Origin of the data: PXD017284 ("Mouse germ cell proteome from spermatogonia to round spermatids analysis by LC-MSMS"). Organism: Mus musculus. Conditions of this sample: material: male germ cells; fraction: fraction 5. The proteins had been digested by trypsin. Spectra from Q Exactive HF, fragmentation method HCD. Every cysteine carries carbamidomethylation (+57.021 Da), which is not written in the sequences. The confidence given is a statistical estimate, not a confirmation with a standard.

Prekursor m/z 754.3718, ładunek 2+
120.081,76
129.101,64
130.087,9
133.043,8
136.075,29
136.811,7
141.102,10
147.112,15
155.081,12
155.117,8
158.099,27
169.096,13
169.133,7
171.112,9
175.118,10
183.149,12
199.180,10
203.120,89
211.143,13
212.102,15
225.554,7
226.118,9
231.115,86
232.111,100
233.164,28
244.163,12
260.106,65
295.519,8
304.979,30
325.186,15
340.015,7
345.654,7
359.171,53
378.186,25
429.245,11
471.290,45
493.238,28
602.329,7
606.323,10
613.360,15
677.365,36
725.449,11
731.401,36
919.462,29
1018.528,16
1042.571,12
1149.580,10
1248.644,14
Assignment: CVVMVGMPYPNIK
Match confidence: confident, 99%
Modified residues: only the fixed ones; Monoisotopic mass: 1506.7397 Da; Cleavages seen: 7 of 12; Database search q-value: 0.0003; From protein: ATP-dependent DNA helicase DDX11 (Ddx11, Q6AXC6); Position in protein: 790-802; Taxon: Mus musculus; Residues whose order the peaks leave open: C1-V2, G6-M7, P8-Y9, P10-I12
Peak assignments: 129.101 is y1-H2O+, 130.087 is y1-NH3+, 133.043 is a1+, 136.075 is Y immonium, 147.112 is y1+, 232.111 is a2+, 260.106 is b2+, 325.186 is internal PNI, 359.171 is b3+, 471.290 is y4+, 731.401 is y6+, 919.462 is y8+, 1018.528 is y9+, 1149.580 is y10+, 1248.644 is y11+